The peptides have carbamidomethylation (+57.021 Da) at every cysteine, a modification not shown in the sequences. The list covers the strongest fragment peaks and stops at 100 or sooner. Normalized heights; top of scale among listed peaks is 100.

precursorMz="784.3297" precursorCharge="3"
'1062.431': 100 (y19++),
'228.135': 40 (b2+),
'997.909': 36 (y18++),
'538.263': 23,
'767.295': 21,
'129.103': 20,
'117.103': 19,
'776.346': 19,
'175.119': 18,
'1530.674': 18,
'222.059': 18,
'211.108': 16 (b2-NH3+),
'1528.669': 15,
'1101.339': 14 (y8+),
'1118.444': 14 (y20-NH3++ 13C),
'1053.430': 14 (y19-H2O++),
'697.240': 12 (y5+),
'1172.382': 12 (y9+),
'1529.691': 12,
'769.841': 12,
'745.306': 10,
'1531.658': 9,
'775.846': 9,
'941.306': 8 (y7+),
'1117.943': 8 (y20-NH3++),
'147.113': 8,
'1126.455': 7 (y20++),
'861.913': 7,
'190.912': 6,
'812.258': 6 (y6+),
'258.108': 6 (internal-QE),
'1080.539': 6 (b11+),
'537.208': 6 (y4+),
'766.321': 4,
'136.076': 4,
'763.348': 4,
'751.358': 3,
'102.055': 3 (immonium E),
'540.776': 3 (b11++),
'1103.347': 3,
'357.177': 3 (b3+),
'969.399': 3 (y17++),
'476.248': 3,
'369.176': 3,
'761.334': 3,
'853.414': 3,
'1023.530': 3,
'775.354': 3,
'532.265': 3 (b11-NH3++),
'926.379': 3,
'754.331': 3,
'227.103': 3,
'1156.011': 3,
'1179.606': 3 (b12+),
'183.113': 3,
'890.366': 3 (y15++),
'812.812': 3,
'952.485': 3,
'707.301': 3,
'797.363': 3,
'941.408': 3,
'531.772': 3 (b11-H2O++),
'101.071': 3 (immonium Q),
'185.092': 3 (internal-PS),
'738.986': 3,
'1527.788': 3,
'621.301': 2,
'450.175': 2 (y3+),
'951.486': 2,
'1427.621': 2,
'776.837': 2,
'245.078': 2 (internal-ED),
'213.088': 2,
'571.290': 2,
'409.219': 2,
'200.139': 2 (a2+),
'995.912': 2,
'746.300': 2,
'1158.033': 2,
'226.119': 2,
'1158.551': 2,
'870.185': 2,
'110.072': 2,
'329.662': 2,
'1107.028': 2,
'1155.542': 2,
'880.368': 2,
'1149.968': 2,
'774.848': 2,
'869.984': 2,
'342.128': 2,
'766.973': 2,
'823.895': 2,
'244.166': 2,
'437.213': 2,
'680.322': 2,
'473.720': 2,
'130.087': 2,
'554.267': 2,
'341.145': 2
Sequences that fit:
* VQEGSARPPSAVACEDCSCRD | 0.99
Chemical formula: C90H147N31O37S3; Calculated monoisotopic mass: 2349.9736 Da; Explained intensity: 48%; Bonds covered: 13 of 20; From protein: 2-(3-amino-3-carboxypropyl)histidine synthase subunit 1 (DPH1, Q9BZG8); Protein positions: 410-430; Species: Homo sapiens; Measured neutral mass: 2349.967 Da; Residues whose order the peaks leave open: S5-A6, R7-A11, C19-D21

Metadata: The origin of the sample is Homo sapiens. The sample: material: bladder tissue; method: LC-MS/MS, Q Exactive HF. Frag. method: HCD.